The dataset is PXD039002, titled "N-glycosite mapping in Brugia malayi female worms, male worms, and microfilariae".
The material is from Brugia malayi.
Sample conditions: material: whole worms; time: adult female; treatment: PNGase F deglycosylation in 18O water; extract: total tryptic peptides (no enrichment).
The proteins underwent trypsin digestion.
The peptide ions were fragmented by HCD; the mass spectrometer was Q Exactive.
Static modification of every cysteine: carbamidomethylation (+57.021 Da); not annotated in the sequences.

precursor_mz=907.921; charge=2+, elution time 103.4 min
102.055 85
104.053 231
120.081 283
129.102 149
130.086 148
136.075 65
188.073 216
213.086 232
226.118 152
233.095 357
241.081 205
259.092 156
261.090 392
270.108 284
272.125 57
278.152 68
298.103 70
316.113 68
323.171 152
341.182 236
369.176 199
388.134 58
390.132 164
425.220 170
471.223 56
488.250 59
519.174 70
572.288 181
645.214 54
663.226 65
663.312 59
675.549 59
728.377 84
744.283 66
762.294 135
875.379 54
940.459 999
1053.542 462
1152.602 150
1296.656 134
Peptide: MEEEGSVIPDGVFFMK (confidence 99%)
Calculated monoisotopic mass: 1813.8267 Da | Share of listed intensity explained: 86% | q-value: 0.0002 | Taxon: Brugia malayi | Stretches of unproven order: M1-E2, G5-S6, P9-D10, G11-V12, M15-K16
Labelled peaks: 278.152 (y2), 425.220 (y3), 572.288 (y4), 728.377 (y6), 940.459 (y8), 1053.542 (y9), 1152.602 (y10), 1296.656 (y12), 261.090 (b2), 390.132 (b3), 519.174 (b4), 663.226 (b6), 762.294 (b7), 875.379 (b8), 129.102 (y1-H2O), 130.086 (y1-NH3), 645.214 (b6-H2O), 744.283 (b7-H2O), 233.095 (a2), 213.086 (internal PD), 241.081 (internal EE-H2O), 259.092 (internal EE), 270.108 (internal PDG), 272.125 (internal DGV), 298.103 (internal EEG-H2O), 316.113 (internal EEG), 369.176 (internal PDGV), 388.134 (internal EEE), 663.312 (internal PDGVFF), 102.055 (imm(E)), 104.053 (imm(M)), 120.081 (imm(F))